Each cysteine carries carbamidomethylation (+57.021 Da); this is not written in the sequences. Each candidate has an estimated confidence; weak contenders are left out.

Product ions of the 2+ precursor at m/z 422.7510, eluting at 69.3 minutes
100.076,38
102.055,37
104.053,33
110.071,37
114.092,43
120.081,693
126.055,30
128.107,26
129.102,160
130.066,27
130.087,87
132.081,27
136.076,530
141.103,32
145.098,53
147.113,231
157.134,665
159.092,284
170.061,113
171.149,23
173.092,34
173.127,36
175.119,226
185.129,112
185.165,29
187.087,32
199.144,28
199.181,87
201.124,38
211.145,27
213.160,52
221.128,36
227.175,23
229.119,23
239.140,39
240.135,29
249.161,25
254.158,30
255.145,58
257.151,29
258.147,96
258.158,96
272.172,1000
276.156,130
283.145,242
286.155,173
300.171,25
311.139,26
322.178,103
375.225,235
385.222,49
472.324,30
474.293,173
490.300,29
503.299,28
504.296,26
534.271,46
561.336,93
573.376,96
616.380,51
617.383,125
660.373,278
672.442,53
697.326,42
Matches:
#1 ALWVVEK | very high
Modified residues: none; Chemical formula: C41H65N9O10; Calculated mass: 843.4854 Da; Precursor mass error: +2.4 ppm; Source protein: Uncharacterized protein (A0A8R2GDA7); Organism: Bombyx mori
Explained peaks:
102.055  immonium E
129.102  y1-H2O
130.087  y1-NH3
147.113  y1
157.134  a2
159.092  immonium W
185.129  b2
258.147  y2-H2O
276.156  y2
322.178  y5-NH3(2+)
375.225  y3
385.222  internal WVV
474.293  y4
660.373  y5

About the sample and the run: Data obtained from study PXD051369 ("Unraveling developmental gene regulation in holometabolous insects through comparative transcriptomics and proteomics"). The sample under study is from Bombyx mori. Sample details: material: whole animal; time: pupa, day 3 post-pupation; stage: pupa. Enzyme used for proteolysis: trypsin. Instrument: Orbitrap Exploris 480, HCD.